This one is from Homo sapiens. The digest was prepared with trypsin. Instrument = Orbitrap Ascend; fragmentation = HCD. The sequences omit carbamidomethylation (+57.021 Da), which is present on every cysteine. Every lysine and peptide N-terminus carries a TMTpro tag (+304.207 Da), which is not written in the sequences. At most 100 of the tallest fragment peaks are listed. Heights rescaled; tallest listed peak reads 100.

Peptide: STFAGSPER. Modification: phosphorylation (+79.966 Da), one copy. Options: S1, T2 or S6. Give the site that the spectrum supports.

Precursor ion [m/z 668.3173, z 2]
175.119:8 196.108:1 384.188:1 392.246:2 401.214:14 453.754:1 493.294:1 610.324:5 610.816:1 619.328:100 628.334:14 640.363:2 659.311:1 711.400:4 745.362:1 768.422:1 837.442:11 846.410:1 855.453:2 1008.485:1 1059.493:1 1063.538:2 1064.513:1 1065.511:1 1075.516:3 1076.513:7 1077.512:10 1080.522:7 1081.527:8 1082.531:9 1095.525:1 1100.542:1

For b3 at 640.363, b4 at 711.400 and b5 at 768.422, S6 gives a match and placement on T2 gives none. b1 at 392.246, b3 at 640.363 and b4 at 711.400 can be explained by S6 but not by S1. The modified residue is S6: STFAGS[Phospho]PER.

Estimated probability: 0.99
Annotation:
* 175.12 = y1
* 384.19 = y3-17
* 392.25 = b1
* 401.21 = y3
* 493.29 = b2
* 619.33 = p-98^2
* 640.36 = b3
* 659.31 = p-18^2
* 711.40 = b4
* 745.36 = y7-98
* 768.42 = b5
* 837.44 = b6-98
* 846.41 = y8-98
* 1063.54 = b8-98